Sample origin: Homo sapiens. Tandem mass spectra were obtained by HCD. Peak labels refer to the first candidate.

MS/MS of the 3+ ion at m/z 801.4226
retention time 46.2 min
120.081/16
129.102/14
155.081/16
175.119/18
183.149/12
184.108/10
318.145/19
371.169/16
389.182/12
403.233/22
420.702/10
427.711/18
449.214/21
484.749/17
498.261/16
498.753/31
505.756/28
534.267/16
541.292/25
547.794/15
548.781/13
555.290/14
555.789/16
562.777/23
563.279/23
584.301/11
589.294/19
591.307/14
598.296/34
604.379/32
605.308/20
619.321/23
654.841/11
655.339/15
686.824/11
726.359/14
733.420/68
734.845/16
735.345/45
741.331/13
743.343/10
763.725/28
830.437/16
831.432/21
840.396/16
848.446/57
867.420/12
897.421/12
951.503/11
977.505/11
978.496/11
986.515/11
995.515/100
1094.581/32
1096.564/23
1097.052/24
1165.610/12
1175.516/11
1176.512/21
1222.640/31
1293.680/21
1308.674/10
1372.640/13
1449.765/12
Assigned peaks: 604.379 [y(5)], 733.420 [y(6) +E], 848.446 [y(7) +D], 995.515 [y(8) +F], 498.261 [y(8)^2+], 1094.581 [y(9) +V], 547.794 [y(9)^2+], 1165.610 [y(10) +A], 1222.640 [y(11) +G], 1293.680 [y(12) +A], 1449.765 [y(14) +GV], 986.515 [y(19)^2+], 1096.564 [y(21)^2+ +GY], 763.725 [y(22)^3+ +P], 589.294 [b(6)], 726.359 [b(7) +H], 427.711 [b(8)^2+ +Q], 505.756 [b(10)^2+ +VG], 555.290 [b(11)^2+ +V], 619.321 [b(13)^2+ +AG], 1308.674 [b(14) +A], 654.841 [b(14)^2+], 830.437 [y(7)-H2O], 977.505 [y(8)-H2O], 978.496 [y(8)-NH3], 183.149 [a(2)], 155.081 [internal PG], 318.145 [internal PGY], 389.182 [internal PGYA], 120.081 [immonium F], 555.789 [b(11)^2+ isotope], 655.339 [b(14)^2+ isotope]
Potential peptides:
1. LPGYASHQVGVAGAVFDESTRKI [very strong]
Formula: C107H168N30O33
Calculated monoisotopic mass: 2401.2390 Da
Precursor error: +2.9 ppm
Organism: Homo sapiens
Observed mass: 2401.246 Da